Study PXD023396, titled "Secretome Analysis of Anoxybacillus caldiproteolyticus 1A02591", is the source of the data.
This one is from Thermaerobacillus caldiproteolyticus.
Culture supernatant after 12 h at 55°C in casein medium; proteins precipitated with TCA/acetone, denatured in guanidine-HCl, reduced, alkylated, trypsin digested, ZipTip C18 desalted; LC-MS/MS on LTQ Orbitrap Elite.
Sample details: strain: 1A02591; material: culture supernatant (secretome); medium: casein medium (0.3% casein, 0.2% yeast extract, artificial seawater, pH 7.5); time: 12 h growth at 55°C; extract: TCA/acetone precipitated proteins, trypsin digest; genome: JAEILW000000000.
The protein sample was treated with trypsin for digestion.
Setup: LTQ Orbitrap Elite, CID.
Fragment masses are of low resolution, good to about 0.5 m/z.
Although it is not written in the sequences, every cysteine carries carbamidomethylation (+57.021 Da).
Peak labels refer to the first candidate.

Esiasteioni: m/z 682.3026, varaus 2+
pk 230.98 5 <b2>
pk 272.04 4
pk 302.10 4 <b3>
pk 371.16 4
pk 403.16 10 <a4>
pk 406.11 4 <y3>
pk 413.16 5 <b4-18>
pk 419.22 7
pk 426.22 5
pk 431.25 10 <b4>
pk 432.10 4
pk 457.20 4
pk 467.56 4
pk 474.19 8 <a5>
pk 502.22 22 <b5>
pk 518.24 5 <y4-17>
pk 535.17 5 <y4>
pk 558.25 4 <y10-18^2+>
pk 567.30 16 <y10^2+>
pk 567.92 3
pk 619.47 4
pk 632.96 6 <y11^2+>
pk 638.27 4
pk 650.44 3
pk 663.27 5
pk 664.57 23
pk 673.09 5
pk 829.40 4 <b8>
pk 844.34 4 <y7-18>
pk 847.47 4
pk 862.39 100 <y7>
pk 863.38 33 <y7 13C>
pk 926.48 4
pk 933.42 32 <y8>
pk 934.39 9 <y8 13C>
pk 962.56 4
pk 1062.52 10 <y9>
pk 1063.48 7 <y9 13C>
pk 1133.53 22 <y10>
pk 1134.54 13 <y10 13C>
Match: VMAEAPTEEACR, 99%
Elemental formula: C54H90N16O21S2; Calculated monoisotopic mass: 1362.5908 Da; Bonds covered: 7 of 11; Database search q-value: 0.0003; Taxon: Thermaerobacillus caldiproteolyticus